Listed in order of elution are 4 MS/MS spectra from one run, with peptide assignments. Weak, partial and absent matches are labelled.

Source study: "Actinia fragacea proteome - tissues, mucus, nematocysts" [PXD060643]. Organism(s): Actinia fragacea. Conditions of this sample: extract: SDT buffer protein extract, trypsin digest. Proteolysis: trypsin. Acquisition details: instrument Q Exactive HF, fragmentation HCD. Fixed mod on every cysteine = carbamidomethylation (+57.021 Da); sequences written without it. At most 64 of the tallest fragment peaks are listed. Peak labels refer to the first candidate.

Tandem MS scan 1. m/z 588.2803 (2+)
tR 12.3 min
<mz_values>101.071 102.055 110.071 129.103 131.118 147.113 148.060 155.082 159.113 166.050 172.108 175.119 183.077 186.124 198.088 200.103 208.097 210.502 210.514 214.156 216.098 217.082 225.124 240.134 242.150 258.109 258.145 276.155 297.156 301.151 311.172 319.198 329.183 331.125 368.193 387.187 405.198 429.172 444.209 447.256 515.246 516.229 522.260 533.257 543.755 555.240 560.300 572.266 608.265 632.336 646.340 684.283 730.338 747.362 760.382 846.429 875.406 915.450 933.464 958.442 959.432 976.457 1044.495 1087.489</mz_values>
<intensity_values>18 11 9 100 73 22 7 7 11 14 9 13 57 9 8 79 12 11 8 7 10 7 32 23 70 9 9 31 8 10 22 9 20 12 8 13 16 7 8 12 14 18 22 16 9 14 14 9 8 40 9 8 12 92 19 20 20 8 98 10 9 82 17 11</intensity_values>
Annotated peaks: none
First choice: no peptide assigned

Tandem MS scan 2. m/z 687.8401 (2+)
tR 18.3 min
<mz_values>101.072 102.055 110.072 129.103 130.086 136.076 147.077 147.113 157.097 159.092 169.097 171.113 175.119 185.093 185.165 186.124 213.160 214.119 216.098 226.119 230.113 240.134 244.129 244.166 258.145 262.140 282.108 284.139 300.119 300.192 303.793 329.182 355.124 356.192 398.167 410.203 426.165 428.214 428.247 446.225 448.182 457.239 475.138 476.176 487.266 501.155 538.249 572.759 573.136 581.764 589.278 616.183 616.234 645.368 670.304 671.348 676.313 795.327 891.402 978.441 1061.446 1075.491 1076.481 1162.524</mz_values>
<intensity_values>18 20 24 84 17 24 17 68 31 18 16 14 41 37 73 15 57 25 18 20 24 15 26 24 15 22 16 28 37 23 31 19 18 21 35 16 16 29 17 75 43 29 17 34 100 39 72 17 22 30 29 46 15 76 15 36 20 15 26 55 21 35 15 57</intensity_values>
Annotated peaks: none
First choice: no peptide assigned

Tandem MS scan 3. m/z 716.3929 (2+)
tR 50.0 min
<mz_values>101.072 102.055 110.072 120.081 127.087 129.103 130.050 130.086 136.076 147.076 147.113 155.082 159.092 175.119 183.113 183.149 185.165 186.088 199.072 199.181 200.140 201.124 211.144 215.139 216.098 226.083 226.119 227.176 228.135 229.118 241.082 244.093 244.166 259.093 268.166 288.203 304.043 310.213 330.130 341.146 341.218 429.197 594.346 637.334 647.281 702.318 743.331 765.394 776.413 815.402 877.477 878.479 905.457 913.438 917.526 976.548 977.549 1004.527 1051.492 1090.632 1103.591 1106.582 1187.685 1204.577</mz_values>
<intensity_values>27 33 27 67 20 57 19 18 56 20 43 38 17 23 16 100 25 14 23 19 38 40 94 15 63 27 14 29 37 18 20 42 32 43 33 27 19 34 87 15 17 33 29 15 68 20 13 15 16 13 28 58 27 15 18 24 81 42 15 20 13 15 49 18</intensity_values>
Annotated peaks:
  147.113 y1 +K
  776.413 y7
  130.050 b1 +[Acetyl]-S
  259.093 b2 +E
  330.130 b3 +A
  429.197 b4 +V
  129.103 y1-H2O
  130.086 y1-NH3
  241.082 b2-H2O
  102.055 a1
  101.072 Q immonium
First choice: [Acetyl]-SEAVVKETATQVK
P(correct): 60%

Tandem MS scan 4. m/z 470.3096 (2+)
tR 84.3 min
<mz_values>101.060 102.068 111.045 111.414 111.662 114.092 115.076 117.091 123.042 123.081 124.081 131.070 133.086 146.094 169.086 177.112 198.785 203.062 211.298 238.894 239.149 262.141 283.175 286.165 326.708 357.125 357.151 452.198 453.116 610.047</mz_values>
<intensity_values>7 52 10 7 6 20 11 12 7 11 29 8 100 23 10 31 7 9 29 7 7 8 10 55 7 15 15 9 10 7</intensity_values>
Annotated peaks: none
First choice: no reliable match